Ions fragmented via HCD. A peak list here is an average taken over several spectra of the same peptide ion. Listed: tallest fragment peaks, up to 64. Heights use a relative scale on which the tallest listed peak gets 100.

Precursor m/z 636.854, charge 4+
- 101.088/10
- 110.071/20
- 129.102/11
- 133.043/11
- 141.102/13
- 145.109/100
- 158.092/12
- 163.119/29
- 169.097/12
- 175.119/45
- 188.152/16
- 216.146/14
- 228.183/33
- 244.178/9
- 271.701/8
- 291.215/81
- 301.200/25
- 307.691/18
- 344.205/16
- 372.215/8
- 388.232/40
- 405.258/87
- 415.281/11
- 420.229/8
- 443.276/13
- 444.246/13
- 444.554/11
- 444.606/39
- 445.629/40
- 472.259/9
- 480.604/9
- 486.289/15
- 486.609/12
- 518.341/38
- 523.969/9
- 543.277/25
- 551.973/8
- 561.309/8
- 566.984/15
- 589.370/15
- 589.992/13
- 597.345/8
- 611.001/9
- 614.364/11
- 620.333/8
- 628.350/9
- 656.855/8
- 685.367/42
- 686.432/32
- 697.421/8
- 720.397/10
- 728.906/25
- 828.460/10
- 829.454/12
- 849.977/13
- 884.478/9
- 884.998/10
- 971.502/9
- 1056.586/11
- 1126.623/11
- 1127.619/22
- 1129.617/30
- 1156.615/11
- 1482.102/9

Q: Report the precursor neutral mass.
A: 2543.387 Da, i.e. (m/z − 1.00728) × 4.

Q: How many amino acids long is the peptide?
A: The peptide is 18 residues long.

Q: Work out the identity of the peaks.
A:
291.22: y1
405.26: y2
518.34: y3
686.43: y5
244.18: b1
307.69: b4^2
372.22: b5^2
971.50: b7
543.28: b8^2
728.91: b10^2
523.97: b11^3
849.98: b12^2
566.98: b12^3
620.33: b13^3
388.23: y2-17
597.35: b4-17
420.23: b6-18^2
720.40: b10-17^2
141.10: PA-28 internal
169.10: PA internal
133.04: imm. C(cam)
145.11: intact tag

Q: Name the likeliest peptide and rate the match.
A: (itraq4)-VVRDENNNVK(itraq4)LEC(cam)PAINK(itraq4) (prob. 99%)

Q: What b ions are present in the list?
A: b1, b4, b5, b7, b8, b10, b11, b12 and b13.

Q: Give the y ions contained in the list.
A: y1, y2, y3 and y5.